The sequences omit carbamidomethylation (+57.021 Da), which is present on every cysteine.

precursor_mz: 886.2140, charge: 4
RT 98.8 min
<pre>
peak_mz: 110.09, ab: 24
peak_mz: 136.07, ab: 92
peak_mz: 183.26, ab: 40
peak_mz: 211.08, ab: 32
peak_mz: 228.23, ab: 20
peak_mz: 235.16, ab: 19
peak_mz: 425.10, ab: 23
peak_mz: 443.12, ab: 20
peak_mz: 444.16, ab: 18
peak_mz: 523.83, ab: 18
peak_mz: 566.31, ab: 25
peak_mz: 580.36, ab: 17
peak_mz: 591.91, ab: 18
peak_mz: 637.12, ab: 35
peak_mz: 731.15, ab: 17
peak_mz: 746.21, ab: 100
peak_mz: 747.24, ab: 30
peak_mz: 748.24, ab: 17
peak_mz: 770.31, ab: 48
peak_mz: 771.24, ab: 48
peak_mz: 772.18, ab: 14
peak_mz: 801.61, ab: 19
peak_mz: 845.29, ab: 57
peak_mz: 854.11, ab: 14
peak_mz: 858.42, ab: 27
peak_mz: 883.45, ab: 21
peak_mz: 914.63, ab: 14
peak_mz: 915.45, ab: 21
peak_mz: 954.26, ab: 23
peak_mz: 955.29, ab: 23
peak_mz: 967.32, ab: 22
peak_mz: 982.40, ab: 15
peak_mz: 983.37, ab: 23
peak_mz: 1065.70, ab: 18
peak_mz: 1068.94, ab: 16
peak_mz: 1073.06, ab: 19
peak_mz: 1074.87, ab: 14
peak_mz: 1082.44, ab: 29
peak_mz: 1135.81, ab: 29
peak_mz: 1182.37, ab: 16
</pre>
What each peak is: 746.21 (y7), 845.29 (y8 +V), 982.40 (y9 +H), 1182.37 (y11 +SL), 591.91 (y11^2+), 914.63 (y17^2+), 1135.81 (y21^2+), 883.45 (y24^3+ +QHL), 211.08 (b2 +LP), 566.31 (b6), 580.36 (b11^2+), 637.12 (b12^2+ +L), 801.61 (b15^2+ +SEL), 858.42 (b16^2+ +L), 915.45 (b17^2+ +N), 183.26 (a2), 110.09 (imm(H)), 747.24 (y7 isotope)
First choice: LPLGNATQVQHLSELLNMSDVVSLHVPENASTK
Probability correct: 0.90
Runners-up: none
Molecular formula: C153H253N43O51S
Bond coverage: 12 of 32
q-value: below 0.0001
Stretches of unproven order: L1-P2, L3-A6, T7-V9, Q10-H11, S13-L15, M18-V22, S23-L24, P27-K33

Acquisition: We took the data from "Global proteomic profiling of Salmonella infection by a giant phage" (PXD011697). The sample derives from Salmonella phage SPN3US. Conditions of this sample: material: cells; medium: M9CA medium with glucose. Digestion of the proteins employed trypsin. Instrument | Orbitrap Fusion Lumos. The fragment scans are low resolution (about ±0.5 m/z).